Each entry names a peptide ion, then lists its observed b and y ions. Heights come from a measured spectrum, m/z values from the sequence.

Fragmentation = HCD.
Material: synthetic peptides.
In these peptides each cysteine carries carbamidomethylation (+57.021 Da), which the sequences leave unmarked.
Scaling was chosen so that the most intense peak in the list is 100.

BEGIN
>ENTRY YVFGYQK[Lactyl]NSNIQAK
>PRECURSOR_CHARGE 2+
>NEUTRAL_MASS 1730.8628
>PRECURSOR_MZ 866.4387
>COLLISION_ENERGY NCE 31
mass,I(rel) %,label
147.113,54.6,y1
218.150,69.9,y2
263.139,100.0,b2
346.208,45.9,y3
410.207,17.1,b3
459.293,12.5,y4
467.229,28.3,b4
573.336,10.3,y5
580.275,4.2,b9++
630.292,8.3,b5
633.328,5.7,y10++
637.296,3.3,b10++
660.367,39.8,y6
735.373,8.2,y12++
774.410,66.1,y7
784.907,4.6,y13++
958.467,9.0,b7
974.527,54.8,y8
1102.585,30.3,y9
1265.648,34.6,y10
1273.585,3.2,b10
1322.670,29.9,y11
1469.738,31.8,y12
1568.807,3.4,y13
END

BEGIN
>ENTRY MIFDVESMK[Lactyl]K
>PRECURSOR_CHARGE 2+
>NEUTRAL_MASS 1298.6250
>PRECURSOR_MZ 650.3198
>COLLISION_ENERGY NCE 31
mass,I(rel) %,label
147.113,18.9,y1
245.132,58.5,b2
347.229,31.0,y2
392.200,5.9,b3
397.210,2.6,y6++
478.269,10.3,y3
507.227,8.4,b4
528.258,2.6,y8++
565.301,30.6,y4
584.800,2.5,y9++
606.296,1.9,b5
694.344,33.6,y5
735.338,0.4,b6
793.412,37.7,y6
908.439,37.9,y7
953.411,1.8,b8
1055.508,100.0,y8
1153.527,1.5,b9
1168.592,5.7,y9
END

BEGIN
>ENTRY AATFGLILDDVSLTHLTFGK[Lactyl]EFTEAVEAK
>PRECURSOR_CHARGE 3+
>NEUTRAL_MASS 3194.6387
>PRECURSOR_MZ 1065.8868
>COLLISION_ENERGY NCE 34
mass,I(rel) %,label
143.081,52.2,b2
147.113,42.1,y1
218.150,100.0,y2
244.129,98.0,b3
347.193,82.4,y3
446.261,53.6,y4
448.219,38.2,b5
517.298,55.9,y5
561.303,59.7,b6
646.341,28.7,y6
674.387,23.9,b7
747.388,27.3,y7
889.952,9.4,y15++
894.457,51.3,y8
940.475,13.7,y16++
1023.499,38.3,y9
1147.581,38.8,y20++
1205.095,20.1,y21++
1223.615,15.5,y10
1261.637,36.4,y22++
1280.637,54.8,y11
1318.179,37.1,y23++
1375.700,13.4,b25++
1403.231,11.5,y25++
1427.705,32.9,y12
1528.753,86.8,y13
1641.837,35.7,y14
1778.896,32.6,y15
1879.944,23.3,y16
END

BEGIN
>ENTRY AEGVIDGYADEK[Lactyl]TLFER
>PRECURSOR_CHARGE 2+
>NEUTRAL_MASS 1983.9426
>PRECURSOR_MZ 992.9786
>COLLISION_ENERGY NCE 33
mass,I(rel) %,label
175.119,45.0,y1
201.087,80.5,b2
258.108,100.0,b3
304.162,17.6,y2
357.177,58.5,b4
451.230,16.9,y3
564.314,18.7,y4
665.362,33.0,y5
865.478,23.3,y6
994.520,52.3,y7
1109.547,43.4,y8
1180.584,89.0,y9
1343.648,18.8,y10
1400.669,88.0,y11
1515.696,99.5,y12
1628.780,56.3,y13
END